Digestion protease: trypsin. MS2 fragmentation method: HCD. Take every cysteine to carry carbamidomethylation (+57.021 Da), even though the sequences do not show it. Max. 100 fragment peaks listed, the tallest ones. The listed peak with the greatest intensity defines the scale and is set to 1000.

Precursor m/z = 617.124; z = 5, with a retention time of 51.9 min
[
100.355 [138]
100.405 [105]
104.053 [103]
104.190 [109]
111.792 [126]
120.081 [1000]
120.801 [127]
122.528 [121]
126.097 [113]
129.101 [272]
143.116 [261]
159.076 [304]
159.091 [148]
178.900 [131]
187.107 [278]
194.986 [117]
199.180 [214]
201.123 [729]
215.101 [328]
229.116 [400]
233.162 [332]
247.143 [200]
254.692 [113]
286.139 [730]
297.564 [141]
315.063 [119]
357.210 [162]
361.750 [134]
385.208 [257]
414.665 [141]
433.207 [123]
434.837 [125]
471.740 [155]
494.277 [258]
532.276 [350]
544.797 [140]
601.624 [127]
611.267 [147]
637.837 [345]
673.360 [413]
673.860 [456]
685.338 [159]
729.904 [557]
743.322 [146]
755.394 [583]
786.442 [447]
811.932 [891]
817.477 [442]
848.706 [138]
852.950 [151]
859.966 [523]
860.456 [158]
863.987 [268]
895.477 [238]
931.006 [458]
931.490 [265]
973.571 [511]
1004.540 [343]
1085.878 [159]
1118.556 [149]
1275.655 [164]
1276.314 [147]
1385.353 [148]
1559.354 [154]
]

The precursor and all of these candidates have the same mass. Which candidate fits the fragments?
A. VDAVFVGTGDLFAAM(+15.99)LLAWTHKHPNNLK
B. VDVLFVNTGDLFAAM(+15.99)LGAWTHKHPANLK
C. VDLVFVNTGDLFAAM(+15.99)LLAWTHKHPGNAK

A = VDAVFVGTGDLFAAM(+15.99)LLAWTHKHPNNLK. Matched b and y fragment ions: 15 for A, 1 for B and 1 for C.

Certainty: 0.99
Peak labels:
104.05 → imm(M)
120.08 → imm(F)
129.10 → y1-H2O
159.08 → GT internal
159.09 → imm(W)
187.11 → a2
201.12 → DL-CO internal
215.10 → b2
229.12 → DL internal
247.14 → VF internal
286.14 → b3
357.21 → y3-NH3
385.21 → b4
433.21 → DAVF internal
494.28 → y8 2+
532.28 → b5
544.80 → y9 2+
637.84 → y10 2+
673.36 → y11 2+
673.86 → y11 2+ isotope
729.90 → y12 2+
786.44 → y13 2+
859.97 → y14 2+
895.48 → y15 2+
931.01 → y16 2+
1004.54 → y17 2+
1275.66 → y23 2+